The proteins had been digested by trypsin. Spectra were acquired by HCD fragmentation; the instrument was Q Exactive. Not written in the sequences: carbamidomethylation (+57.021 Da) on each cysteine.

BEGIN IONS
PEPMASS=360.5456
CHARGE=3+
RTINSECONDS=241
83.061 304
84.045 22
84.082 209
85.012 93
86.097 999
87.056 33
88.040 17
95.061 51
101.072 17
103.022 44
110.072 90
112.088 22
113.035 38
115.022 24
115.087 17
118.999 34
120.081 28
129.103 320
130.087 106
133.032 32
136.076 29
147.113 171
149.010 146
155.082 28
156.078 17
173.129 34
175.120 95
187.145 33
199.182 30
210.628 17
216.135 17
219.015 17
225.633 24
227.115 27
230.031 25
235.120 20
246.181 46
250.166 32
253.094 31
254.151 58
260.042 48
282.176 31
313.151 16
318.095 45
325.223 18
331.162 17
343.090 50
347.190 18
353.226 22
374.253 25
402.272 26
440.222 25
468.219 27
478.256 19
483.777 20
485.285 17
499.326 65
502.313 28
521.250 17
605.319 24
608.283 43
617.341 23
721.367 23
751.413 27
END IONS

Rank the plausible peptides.
ISKDHPGVVK
Match confidence: 0.99

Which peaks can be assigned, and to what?
84.082: immonium K-NH3
86.097: immonium L/I
88.040: immonium D
110.072: immonium H
129.103: y1-H2O+
130.087: y1-NH3+
147.113: y1+
173.129: y3++
246.181: y2+
250.166: y5++
254.151: internal-PGV
313.151: internal-SKD-H2O
331.162: internal-SKD
402.272: y4+
468.219: internal-SKDH
483.777: y9++
499.326: y5+
751.413: y7+

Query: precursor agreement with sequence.
The m/z should be 360.5451 in theory, so the error is +1.4 ppm.

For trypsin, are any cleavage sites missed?
Count: 1. Location: after K3.